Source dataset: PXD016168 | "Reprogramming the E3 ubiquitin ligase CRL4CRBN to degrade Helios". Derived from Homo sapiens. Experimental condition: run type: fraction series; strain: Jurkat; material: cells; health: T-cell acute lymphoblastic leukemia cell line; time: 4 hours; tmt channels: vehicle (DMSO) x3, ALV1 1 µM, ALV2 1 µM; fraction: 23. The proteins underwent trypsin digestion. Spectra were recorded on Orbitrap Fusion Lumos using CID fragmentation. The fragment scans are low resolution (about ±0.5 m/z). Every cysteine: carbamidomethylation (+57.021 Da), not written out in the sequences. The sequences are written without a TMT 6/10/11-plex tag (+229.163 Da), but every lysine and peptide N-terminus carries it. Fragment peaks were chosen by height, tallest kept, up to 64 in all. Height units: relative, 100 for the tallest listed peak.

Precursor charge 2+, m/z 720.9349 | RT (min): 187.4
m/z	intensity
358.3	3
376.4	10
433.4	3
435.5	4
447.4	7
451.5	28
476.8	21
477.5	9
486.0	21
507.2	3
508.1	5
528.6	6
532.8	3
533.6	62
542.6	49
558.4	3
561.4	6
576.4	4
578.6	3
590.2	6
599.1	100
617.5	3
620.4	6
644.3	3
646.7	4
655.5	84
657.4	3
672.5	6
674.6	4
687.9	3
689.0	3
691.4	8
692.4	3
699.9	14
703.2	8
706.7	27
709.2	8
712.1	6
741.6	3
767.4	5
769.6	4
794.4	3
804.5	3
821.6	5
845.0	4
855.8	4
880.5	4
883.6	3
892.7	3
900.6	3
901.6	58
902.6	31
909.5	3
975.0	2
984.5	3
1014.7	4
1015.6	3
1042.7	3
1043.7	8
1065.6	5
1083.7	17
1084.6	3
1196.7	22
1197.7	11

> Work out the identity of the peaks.
655.5 b4-NH3 or y6-NH3
1196.7 b9
1083.7 b8
1197.7 b9 iso1
1065.6 b8-H2O
358.3 y3
1084.6 b8 iso1

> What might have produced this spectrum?
NLTNPNTVIIL (prob. 0.99)